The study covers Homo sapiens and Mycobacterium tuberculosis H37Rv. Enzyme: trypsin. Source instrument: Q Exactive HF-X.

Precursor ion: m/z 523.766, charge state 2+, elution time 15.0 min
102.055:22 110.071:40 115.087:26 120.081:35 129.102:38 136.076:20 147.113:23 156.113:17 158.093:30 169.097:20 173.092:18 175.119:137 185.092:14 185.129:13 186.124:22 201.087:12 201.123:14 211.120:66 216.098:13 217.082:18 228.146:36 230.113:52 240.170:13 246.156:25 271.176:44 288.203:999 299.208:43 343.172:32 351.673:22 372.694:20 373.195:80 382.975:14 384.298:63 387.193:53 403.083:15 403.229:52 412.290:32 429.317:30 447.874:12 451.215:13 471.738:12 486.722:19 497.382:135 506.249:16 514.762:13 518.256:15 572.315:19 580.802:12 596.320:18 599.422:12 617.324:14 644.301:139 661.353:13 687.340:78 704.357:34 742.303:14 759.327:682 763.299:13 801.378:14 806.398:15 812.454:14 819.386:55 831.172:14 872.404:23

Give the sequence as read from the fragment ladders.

The 2+ precursor ion, m/z 523.766, has neutral mass 1045.517 Da.

From the C-terminus, the y series, with water plus one proton (19.018) as its origin:
y1 175.119: +156.101 = R
y2 288.203: +113.084 = L/I
y3 403.229: +115.026 = D
y4 518.256: +115.027 = D
y5 617.324: +99.068 = V
y6 704.357: +87.033 = S
y7 819.386: +115.029 = D
The gap from the last y ion to the whole peptide (MH+) is 227.14, which corresponds to a gap that may be A + R, or L/I + N, or Q + V (this step gives no order)

Stepping through the b ions from the N-terminus, beginning from a proton (1.007):
b2 228.146: +227.139 = a gap that may be A + R, or L/I + N, or Q + V (this step gives no order)
b3 343.172: +115.026 = D
b(n) 644.301: +301.129 = an unresolved gap
b(n) 759.327: +115.026 = D
b(n) 872.404: +113.077 = L/I
Mass difference, last b ion to MH+ minus H2O: 156.11 = R

Result: [227.139 Da]DSVDDLR, incomplete where a mass is shown. Each L may be isoleucine.

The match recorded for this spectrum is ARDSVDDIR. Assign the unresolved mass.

AR weighs 227.138, for the gap of 227.139.
The whole peptide comes to 1045.515 Da, against 1045.517 measured.

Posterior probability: 99%
Assignments:
158.09,y(1)-NH3
175.12,y(1)
211.12,b(2)-NH3
228.15,b(2)
271.18,y(2)-NH3
288.20,y(2)
343.17,b(3)
403.23,y(3)
514.76,parent-H2O 2+
518.26,y(4)
617.32,y(5)
644.30,b(6)
704.36,y(6)
742.30,b(7)-NH3
759.33,b(7)
801.38,y(7)-H2O
819.39,y(7)
872.40,b(8)